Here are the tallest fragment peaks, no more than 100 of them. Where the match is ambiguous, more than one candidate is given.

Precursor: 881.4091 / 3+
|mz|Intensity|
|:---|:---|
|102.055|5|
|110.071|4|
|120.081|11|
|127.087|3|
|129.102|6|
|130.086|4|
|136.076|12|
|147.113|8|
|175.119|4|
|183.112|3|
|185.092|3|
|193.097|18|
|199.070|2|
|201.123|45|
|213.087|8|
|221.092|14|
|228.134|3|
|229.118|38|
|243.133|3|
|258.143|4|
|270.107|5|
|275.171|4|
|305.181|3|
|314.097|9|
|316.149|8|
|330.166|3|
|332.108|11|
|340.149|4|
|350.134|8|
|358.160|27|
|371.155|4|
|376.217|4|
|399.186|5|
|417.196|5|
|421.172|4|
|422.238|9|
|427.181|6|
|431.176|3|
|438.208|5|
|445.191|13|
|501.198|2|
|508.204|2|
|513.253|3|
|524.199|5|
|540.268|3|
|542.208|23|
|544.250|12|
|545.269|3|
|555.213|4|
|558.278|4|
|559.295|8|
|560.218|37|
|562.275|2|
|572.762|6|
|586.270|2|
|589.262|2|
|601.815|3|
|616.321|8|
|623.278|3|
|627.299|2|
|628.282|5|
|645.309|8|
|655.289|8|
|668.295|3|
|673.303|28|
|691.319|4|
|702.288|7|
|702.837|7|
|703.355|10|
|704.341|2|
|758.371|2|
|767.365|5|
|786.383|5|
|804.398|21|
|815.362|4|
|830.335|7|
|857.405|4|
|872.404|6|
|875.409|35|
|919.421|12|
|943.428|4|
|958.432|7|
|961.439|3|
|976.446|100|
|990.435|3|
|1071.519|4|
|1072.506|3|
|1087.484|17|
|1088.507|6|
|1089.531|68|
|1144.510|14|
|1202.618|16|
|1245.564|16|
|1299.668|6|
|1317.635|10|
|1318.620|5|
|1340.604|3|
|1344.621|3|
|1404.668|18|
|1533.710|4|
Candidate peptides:
- GYEASVDSLTFGAVTGPDPSEE(cam)AGTK: more likely than not, 75%
- GYEASVDSLTFGAVTGPDPSE(cam)EAGTK: less likely, 15%
Localization is not certain.
Ion assignments under the best match: 102.055 (E immonium), 120.081 (F immonium), 129.102 (y1-H2O), 130.086 (y1-NH3), 136.076 (Y immonium), 147.113 (y1), 193.097 (a2), 221.092 (b2), 228.134 (int GAV), 258.143 (int ASV), 270.107 (int GPD), 305.181 (y3), 316.149 (int DSL), 350.134 (b3), 371.155 (int TGPD), 376.217 (y4), 417.196 (int DSLT), 421.172 (b4), 438.208 (y8++), 508.204 (b5), 544.250 (y10++), 562.275 (y5), 572.762 (y11++), 589.262 (b6-H2O), 623.278 (y12++), 673.303 (y6-H2O), 691.319 (y6), 857.405 (y8-H2O), 875.409 (y8), 990.435 (y9), 1087.484 (y10), 1144.510 (y11), 1245.564 (y12), 1344.621 (y13)

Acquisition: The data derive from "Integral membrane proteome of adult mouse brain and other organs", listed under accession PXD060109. Organism: Mus musculus. Sample details: genotype: wild type; material: bladder; extract: integral membrane fraction (carbonate-extracted); time: adult. Proteins were digested with trypsin.